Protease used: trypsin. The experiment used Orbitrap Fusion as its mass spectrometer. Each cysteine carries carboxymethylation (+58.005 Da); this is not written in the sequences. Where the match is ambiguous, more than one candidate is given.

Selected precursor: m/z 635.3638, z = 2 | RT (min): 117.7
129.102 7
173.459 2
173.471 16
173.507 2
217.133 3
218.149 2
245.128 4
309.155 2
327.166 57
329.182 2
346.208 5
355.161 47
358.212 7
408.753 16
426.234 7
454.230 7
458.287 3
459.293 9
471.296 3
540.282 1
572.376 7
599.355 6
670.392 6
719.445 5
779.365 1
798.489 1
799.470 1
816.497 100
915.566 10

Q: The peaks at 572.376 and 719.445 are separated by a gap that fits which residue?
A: The spacing comes out at 147.069. That corresponds to phenylalanine (F), residue mass 147.068.

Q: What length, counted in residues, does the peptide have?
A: Length: 12 residues.

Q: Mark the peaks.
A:
ion	m/z
y_2+ +AK	218.149
y_3+ +Q	346.208
y_4+ +L	459.293
y_5+ +I	572.376
y_6+ +F	719.445
y_7+ +P	816.497
y_7++	408.753
y_8+ +V	915.566
y_8++	458.287
b_4+	355.161
b_5+ +V	454.230
y_1-H2O+	129.102
y_3-NH3+	329.182
y_7-NH3+	799.470
a_4+	327.166
a_5+	426.234
int PF-CO	217.133
int PF	245.128
int PFI	358.212
int PFIL	471.296
int PFILQ	599.355
int PFILQA	670.392

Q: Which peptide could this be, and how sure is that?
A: [Gln->pyro-Glu]-QSGVVPFILQAK
Probability: 0.99